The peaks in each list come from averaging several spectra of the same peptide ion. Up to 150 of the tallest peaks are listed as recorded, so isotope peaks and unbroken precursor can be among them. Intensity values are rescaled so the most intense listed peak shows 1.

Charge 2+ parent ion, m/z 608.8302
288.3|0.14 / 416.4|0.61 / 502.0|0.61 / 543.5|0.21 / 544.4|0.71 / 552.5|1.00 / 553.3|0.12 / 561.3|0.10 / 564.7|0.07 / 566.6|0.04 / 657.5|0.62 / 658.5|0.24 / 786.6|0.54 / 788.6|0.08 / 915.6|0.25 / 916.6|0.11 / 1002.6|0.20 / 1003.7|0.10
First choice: [Acetyl]-ATSEELKQLR
P(correct): 0.99
PTMs: acetylation on the N-terminus
Molecular formula: C51H89N15O19
Theoretical neutral mass: 1215.6459 Da
Intensity explained: 93%
Bonds covered: 8 of 9
Organism: Plasmodium falciparum
Matched peaks: 288.3 = y2, 416.4 = y3, 502.0 = y8²⁺, 543.5 = y9-H2O²⁺, 544.4 = y4, 552.5 = y9²⁺, 657.5 = y5, 658.5 = y5 M+1, 786.6 = y6, 915.6 = y7, 916.6 = y7 M+1, 1002.6 = y8, 1003.7 = y8 M+1

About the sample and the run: The sample analysed here came from Plasmodium falciparum. MS2 fragmentation method: CID. MS2 resolution: low (0.5 m/z tolerance).